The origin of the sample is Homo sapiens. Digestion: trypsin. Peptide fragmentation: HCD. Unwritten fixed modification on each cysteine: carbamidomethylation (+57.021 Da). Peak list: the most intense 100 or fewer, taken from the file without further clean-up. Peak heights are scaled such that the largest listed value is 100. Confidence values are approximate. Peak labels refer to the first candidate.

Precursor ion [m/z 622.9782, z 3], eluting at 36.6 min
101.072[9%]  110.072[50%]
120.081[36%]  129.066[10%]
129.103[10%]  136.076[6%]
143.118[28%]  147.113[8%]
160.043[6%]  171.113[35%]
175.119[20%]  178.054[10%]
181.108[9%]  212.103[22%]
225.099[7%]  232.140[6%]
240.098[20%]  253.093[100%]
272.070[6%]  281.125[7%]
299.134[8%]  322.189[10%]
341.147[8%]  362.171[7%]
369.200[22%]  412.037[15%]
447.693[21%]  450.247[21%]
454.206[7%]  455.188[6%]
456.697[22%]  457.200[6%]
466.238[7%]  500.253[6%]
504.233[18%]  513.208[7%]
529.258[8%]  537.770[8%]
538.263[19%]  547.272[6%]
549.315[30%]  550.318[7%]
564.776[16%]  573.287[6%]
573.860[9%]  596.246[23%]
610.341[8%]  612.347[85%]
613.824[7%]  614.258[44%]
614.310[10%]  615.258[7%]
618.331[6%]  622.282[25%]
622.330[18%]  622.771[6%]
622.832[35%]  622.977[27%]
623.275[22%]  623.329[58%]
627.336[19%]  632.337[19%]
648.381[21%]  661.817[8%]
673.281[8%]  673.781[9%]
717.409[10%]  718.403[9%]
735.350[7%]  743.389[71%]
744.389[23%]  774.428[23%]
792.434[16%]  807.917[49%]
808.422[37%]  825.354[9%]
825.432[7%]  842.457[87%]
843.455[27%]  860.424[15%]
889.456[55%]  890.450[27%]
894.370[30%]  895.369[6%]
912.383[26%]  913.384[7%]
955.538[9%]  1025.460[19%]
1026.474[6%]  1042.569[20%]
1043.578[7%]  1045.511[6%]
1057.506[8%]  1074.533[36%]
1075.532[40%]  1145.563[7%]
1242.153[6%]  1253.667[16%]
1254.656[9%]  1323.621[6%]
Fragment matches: 110.07 is H immonium, 129.10 is y1-H2O+, 136.08 is Y immonium, 147.11 is y1+, 212.10 is PN internal, 225.10 is a2+, 253.09 is b2+, 281.13 is PNS-H2O internal, 299.13 is PNS internal, 362.17 is PYT internal, 447.69 is b8-H2O++, 456.70 is b8++, 457.20 is b8++ 13C, 466.24 is PRPD internal, 504.23 is b9-H2O++, 513.21 is b4+, 596.25 is b5-H2O+, 612.35 is y5+, 614.26 is b5+, 615.26 is b5+ 13C, 618.33 is y11-H2O++, 622.98 is precursor+++, 627.34 is y11++, 743.39 is y6+, 744.39 is y6+ 13C, 807.92 is y14++, 808.42 is y14++ 13C, 825.35 is b7+, 825.43 is y7-NH3+, 842.46 is y7+, 843.46 is y7+ 13C, 894.37 is b8-H2O+, 895.37 is b8-H2O+ 13C, 912.38 is b8+, 913.38 is b8+ 13C, 955.54 is y8+, 1025.46 is b9+, 1042.57 is y9+, 1043.58 is y9+ 13C, 1253.67 is y11+
Interpretation: HDPYTPNSLVMPRPDK (very strong)
PTMs: none
Chemical formula: C82H127N23O25S
Explained intensity: 51%
Protein match: DNA repair and recombination protein RAD54B (RAD54B, Q9Y620)
Position in protein: 255-270
Residues the ladder does not order: H1-D2, P3-Y4, P6-N7, P12-D15